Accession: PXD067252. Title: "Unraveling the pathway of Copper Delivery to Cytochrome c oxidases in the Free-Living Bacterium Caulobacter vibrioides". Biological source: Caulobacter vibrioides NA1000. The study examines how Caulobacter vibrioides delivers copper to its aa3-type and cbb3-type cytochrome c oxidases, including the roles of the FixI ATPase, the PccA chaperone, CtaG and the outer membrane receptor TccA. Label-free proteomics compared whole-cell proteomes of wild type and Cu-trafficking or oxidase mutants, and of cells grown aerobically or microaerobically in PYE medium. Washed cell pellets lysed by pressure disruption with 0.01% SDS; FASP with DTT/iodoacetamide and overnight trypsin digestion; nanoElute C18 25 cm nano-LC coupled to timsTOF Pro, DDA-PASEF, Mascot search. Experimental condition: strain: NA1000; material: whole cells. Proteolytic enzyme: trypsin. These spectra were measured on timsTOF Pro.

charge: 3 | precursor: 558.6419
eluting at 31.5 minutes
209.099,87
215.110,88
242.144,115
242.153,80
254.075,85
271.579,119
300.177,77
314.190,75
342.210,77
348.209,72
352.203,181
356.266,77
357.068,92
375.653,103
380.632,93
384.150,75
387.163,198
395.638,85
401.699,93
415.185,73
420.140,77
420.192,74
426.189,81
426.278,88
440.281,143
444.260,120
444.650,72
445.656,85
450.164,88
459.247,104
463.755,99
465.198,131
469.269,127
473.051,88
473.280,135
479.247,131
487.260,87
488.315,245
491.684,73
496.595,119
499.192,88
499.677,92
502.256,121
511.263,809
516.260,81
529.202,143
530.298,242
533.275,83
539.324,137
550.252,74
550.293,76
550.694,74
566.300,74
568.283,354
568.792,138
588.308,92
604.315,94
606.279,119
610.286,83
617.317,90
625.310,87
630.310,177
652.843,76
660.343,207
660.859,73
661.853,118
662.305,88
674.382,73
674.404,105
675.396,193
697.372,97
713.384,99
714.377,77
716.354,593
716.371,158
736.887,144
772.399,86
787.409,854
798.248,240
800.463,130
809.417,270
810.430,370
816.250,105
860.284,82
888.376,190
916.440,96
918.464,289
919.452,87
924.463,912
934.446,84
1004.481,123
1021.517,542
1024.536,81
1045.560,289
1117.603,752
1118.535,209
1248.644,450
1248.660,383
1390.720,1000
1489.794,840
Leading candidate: LAVAALNPHAGEGGALGR - 0.99
Mods: none; Matched intensity: 42%; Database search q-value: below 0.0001; Taxon: Caulobacter vibrioides; Measured neutral mass: 1672.904 Da
Peak annotations: 426.278 b5, 444.260 b9 2+, 473.280 y5, 502.256 y11-H2O 2+, 511.263 y11 2+, 530.298 y6, 568.283 y12 2+, 660.343 y14 2+, 713.384 b16-NH3 2+, 716.371 y8, 736.887 y16-NH3 2+, 772.399 y17-NH3 2+, 787.409 y9, 924.463 y10, 1004.481 y11-NH3, 1021.517 y11, 1118.535 y12-NH3, 1248.644 y13, 1390.720 y15, 1489.794 y16